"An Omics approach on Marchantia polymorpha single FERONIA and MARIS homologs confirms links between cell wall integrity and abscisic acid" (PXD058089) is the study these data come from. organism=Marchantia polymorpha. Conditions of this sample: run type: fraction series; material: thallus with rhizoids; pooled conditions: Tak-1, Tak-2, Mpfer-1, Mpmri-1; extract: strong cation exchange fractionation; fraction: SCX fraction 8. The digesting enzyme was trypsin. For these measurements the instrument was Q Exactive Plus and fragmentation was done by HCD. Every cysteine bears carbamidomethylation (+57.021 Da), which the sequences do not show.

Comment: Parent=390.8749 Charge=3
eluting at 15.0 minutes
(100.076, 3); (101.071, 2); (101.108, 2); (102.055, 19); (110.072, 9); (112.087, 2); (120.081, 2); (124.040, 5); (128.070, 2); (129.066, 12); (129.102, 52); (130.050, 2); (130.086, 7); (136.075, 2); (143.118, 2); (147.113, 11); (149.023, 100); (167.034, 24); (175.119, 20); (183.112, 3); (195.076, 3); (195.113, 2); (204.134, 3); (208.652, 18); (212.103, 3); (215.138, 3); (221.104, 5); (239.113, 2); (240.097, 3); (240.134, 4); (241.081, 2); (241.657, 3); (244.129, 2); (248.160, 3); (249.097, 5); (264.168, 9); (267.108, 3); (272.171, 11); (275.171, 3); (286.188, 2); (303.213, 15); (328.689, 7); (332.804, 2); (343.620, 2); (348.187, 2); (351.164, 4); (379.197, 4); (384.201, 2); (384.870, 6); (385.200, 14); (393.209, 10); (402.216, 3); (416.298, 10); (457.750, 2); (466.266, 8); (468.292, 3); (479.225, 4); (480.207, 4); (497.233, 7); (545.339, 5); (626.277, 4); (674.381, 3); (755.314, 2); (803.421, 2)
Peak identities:
175.119 y1
303.213 y2
416.298 y3
208.652 y3++
545.339 y4
674.381 y5
803.421 y6
402.216 y6++
466.266 y7++
240.097 b2
497.233 b4
626.277 b5
755.314 b6
286.188 y2-NH3
264.168 y4-H2O++
328.689 y5-H2O++
393.209 y6-H2O++
457.750 y7-NH3++
351.164 b3-NH3
479.225 b4-H2O
480.207 b4-NH3
212.103 a2
384.870 parent-H2O+++
385.200 parent-NH3+++
101.071 immonium Q
101.108 immonium K
102.055 immonium E
112.087 immonium R-NH3
Top hit: [Gln->pyro-Glu]-QQKEEELKR
ID confidence: near certain
Alternative assignments: n/a
Formula: C49H83N15O18
Calculated mass: 1169.6041 Da
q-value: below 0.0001
Residues whose order the peaks leave open: Q1-Q2